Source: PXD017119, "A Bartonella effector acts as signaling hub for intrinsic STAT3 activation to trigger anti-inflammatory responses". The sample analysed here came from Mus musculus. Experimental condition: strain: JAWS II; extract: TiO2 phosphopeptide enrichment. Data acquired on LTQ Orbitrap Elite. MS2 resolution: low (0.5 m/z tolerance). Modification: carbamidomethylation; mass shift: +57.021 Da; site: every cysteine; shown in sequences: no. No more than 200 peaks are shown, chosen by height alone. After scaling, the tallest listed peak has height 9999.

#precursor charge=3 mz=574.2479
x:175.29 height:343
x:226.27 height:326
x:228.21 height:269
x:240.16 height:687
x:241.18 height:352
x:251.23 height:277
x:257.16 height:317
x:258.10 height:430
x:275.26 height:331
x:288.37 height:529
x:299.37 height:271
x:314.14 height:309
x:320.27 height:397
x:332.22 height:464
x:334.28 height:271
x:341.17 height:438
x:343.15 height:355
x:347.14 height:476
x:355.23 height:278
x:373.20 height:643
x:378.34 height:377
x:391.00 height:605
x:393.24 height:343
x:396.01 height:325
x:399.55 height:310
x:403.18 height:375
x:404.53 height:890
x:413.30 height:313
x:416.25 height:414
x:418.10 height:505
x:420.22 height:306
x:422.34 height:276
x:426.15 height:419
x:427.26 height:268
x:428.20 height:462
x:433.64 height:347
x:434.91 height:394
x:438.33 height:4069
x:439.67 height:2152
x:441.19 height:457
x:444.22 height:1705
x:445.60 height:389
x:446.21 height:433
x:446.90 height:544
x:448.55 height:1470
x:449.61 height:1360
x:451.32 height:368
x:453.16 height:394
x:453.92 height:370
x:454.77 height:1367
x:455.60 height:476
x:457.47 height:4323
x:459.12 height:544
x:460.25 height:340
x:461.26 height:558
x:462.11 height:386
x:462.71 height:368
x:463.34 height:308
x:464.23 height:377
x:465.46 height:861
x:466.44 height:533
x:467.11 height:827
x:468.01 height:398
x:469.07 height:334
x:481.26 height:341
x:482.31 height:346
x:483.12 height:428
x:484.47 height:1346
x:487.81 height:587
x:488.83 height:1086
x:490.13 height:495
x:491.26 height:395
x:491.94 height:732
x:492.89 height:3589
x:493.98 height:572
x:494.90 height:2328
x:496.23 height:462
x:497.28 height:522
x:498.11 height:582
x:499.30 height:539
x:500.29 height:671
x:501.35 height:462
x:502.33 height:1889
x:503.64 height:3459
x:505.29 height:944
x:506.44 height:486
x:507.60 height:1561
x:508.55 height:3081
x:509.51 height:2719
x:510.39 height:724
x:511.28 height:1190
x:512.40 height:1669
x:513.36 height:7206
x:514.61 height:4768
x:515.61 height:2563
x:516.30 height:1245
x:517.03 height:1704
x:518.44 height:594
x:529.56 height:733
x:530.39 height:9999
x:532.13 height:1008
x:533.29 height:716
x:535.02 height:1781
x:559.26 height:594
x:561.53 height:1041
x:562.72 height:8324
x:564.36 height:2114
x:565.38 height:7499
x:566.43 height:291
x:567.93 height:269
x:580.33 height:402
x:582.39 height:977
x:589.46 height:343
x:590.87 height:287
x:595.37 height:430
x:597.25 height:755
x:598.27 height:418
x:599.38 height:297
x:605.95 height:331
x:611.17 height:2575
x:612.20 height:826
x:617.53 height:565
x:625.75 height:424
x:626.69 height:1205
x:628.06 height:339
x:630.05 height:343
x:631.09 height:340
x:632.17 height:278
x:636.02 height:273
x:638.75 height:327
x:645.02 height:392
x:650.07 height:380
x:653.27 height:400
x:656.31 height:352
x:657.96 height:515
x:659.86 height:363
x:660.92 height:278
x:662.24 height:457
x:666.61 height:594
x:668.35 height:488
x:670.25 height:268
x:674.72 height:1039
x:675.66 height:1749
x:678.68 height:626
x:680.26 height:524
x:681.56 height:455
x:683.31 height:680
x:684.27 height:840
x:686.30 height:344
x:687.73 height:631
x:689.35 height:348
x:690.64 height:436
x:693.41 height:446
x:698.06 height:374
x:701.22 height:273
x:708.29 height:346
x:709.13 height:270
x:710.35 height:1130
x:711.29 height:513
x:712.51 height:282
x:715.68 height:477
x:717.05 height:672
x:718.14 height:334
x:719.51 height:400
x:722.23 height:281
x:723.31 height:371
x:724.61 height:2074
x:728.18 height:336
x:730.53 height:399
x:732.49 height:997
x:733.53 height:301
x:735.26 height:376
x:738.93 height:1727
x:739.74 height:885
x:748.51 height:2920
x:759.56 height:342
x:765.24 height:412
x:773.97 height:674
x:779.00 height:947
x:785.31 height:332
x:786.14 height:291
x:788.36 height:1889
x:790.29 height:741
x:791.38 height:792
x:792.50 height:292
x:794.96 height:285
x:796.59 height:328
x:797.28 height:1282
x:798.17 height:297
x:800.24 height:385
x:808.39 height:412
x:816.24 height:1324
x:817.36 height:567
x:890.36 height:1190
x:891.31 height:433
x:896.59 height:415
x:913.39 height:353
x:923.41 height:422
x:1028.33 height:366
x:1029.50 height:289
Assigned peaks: y3 416.25 | y4 513.36 | y6 808.39 | y7 923.41 | y9++ 562.72 | y11++ 674.72 | y12++ 732.49 | y12+++ 488.83 | y13++ 797.28 | b2 258.10 | b3 373.20 | b5 597.25 | b6 684.27 | b8 913.39 | b8++ 457.47 | y6-H3PO4 710.35 | b9-H2O++ 512.40 | y5-H3PO4 or y10-H3PO4++ 582.39 | y6-H3PO4 M+1 711.29
Top hit: KEDSHSNDQS[+79.9663]PQIR
Conf.: 95%
PTMs: phosphorylation on S10 | Mass error: +0.3 ppm | Matched intensity: 18% | Bond coverage: 9 of 13 | Source protein: Echinoderm microtubule-associated protein-like 4 (Eml4, Q3UMY5) | Species: Mus musculus | Observed mass: 1719.722 Da | Order not fixed by the main ion series: S4-H5, Q9-S10, Q12-R14